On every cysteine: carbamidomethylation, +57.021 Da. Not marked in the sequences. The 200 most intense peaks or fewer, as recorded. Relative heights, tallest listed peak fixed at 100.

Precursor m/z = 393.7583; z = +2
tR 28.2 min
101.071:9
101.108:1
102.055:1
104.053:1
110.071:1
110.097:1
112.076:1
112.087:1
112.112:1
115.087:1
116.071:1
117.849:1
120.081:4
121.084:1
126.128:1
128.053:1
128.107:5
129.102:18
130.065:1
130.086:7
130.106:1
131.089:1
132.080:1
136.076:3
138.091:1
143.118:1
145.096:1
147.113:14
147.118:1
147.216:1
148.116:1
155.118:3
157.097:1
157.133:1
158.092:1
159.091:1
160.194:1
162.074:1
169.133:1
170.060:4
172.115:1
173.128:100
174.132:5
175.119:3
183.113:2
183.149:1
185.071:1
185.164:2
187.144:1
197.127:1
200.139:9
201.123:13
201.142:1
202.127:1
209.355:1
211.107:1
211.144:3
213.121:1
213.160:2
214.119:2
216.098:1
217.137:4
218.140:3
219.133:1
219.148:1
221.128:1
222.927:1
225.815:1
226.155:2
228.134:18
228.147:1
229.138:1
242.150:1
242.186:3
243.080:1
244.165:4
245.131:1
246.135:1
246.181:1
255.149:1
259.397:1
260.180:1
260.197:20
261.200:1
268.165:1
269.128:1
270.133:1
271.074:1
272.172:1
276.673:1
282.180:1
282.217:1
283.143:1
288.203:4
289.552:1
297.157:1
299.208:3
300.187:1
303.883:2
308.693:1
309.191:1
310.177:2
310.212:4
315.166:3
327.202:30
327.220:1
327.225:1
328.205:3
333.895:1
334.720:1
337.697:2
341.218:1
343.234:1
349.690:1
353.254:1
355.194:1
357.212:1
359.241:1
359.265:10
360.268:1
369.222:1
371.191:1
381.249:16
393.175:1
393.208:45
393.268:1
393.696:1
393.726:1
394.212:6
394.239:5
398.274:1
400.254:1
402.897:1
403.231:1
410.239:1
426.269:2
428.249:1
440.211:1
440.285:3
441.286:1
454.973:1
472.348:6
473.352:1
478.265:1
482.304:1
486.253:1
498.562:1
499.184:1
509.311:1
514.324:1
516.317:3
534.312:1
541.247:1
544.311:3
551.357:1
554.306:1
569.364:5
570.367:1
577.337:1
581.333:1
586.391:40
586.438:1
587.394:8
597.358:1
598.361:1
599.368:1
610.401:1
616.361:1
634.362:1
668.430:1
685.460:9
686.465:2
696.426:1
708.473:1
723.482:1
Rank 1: TVNLVLK, probability 0.99
Mass error: +1.2 ppm | Backbone bonds with an ion: 6 of 6 | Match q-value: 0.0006 | Measured neutral mass: 785.502 Da | Order taken from the database: none
Identified fragments:
- imm. K, 101.108
- y(1)-H2O, 129.102
- y(1)-NH3, 130.086
- y(1)-H2O isotope, 130.106
- y(1)-NH3 isotope, 131.089
- y(1), 147.113
- y(1) isotope, 148.116
- a(2), 173.128
- a(2) isotope, 174.132
- b(2)-H2O, 183.113
- internal LV-CO, 185.164
- internal NL-CO, 200.139
- b(2), 201.123
- internal NL-CO isotope, 201.142
- b(2) isotope, 202.127
- internal LV, 213.160
- internal VN, 214.119
- internal NL, 228.134
- internal NL isotope, 229.138
- y(2)-H2O, 242.186
- y(2), 260.197
- y(2) isotope, 261.200
- b(3)-H2O, 297.157
- b(3), 315.166
- internal VNL, 327.202
- internal VNL isotope, 328.205
- y(6)-NH3++, 334.720
- y(6)++, 343.234
- y(3), 359.265
- y(3) isotope, 360.268
- a(4), 400.254
- b(4)-H2O, 410.239
- internal VNLV, 426.269
- b(4), 428.249
- internal NLVL, 440.285
- internal NLVL isotope, 441.286
- y(4), 472.348
- y(4) isotope, 473.352
- b(5)-H2O, 509.311
- y(5)-NH3, 569.364
- y(5)-NH3 isotope, 570.367
- y(5), 586.391
- y(5) isotope, 587.394
- y(6)-NH3, 668.430
- y(6), 685.460
- y(6) isotope, 686.465

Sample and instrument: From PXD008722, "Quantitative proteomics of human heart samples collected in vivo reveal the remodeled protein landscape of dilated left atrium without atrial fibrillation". The biological material was derived from Homo sapiens. Sample details: material: right atrium biopsy; clinical group: mitral valve regurgitation; fraction: 7. The digestion used trypsin. Data were collected with HCD fragmentation on Q Exactive.